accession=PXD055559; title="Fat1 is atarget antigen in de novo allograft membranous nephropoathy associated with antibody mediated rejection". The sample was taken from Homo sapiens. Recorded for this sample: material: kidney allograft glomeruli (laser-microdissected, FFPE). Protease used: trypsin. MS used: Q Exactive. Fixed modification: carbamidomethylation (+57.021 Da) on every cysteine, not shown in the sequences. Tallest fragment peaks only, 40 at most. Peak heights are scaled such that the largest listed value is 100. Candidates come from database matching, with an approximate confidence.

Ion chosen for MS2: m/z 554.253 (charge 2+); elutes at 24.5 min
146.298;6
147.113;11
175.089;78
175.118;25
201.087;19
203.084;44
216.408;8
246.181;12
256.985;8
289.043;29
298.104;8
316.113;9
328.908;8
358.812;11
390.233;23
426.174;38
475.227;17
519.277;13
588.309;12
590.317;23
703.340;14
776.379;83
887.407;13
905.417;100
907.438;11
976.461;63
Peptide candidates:
1) MAEGEAEGSVK (prob. 99%)
Modifications: none | Intensity explained: 73% | Bond coverage: 8 of 10 | Protein: Optineurin (OPTN, Q96CV9) | Taxon: Homo sapiens | Residues the ladder does not order: G4-E5, G8-S9
Ions assigned: {"905.417": "y9", "776.379": "y8", "175.089": "a2", "976.461": "y10", "203.084": "b2", "390.233": "y4", "590.317": "y6", "201.087": "internal AE", "519.277": "y5", "887.407": "y9-H2O", "246.181": "y2", "147.113": "y1", "316.113": "internal EGE", "298.104": "internal EGE-H2O"}